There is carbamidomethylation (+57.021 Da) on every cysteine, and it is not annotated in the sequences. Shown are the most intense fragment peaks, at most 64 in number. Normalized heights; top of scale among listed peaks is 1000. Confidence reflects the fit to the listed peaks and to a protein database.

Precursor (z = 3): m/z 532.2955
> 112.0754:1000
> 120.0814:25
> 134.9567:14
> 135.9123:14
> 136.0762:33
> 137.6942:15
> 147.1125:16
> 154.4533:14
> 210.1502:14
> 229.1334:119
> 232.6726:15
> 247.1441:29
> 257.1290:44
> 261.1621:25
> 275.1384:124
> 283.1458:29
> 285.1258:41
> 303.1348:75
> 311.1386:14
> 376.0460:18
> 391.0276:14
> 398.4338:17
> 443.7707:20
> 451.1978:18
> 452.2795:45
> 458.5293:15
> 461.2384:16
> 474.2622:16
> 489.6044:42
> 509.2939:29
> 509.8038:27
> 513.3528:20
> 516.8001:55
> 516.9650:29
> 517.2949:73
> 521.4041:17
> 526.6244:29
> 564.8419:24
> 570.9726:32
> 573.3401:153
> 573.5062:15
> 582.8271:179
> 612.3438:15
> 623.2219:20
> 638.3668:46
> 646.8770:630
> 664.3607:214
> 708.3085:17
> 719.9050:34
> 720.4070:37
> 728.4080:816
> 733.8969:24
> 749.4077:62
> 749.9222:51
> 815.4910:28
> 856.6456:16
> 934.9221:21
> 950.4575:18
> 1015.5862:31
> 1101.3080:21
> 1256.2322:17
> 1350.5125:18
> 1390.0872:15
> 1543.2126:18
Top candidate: (+42.01)-PYFLEAYRPIRK (99%)
Matched intensity: 68%
From protein: Transitional endoplasmic reticulum ATPase (VCP, P55072)
Species: Homo sapiens
Precursor neutral mass: 1593.865 Da
Peak labels:
147.11 y1
513.35 y4
452.28 y7++
516.80 y8++
573.34 y9++
646.88 y10++
728.41 y11++
303.13 b2
815.49 y6-NH3
443.77 y7-NH3++
638.37 y10-NH3++
285.13 b2-H2O
112.08 a1
275.14 a2
526.62 precursor-NH3+++
283.15 internal-YF-CO
311.14 internal-YF
461.24 internal-FLEA
120.08 F immonium
136.08 Y immonium

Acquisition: Source organism: Homo sapiens. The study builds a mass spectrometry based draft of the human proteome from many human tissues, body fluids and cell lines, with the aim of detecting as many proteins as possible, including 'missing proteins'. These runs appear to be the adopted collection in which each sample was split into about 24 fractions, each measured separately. The proteins were cleaved with trypsin. Which fragmentation method? HCD.